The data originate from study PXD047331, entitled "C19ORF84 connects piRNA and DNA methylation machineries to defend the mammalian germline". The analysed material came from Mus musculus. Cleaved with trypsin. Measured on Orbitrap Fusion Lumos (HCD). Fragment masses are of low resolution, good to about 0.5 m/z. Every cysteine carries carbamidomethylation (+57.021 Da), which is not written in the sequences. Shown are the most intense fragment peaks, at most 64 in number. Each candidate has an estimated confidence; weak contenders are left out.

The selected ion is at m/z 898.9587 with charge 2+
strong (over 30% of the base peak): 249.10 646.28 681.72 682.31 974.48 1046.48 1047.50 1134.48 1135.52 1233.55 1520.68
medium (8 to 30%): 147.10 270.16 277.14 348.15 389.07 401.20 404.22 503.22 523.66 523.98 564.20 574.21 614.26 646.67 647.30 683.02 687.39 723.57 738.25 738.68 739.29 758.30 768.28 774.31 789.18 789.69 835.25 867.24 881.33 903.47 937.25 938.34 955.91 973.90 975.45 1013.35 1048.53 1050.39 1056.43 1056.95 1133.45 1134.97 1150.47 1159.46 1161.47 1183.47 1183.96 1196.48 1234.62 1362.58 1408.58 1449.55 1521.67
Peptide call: YIASEVCAESIAVGTVK (secure)
Chemical formula: C78H129N19O27S
Calculated mass: 1795.9026 Da
Matched intensity: 39%
Backbone bonds with an ion: 13 of 16
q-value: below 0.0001
Precursor neutral mass: 1795.903 Da
Stretches of unproven order: Y1-I2, G14-V16
Fragment matches:
147.10  y1
249.10  a2
277.14  b2
348.15  b3
404.22  y4
503.22  y5
564.20  b5
574.21  y6
682.31  y13^2+
687.39  y7
774.31  y8
903.47  y9
974.48  y10
975.45  y10 13C
1134.48  y11
1233.55  y12
1234.62  y12 13C
1362.58  y13
1449.55  y14
1520.68  y15
1521.67  y15 13C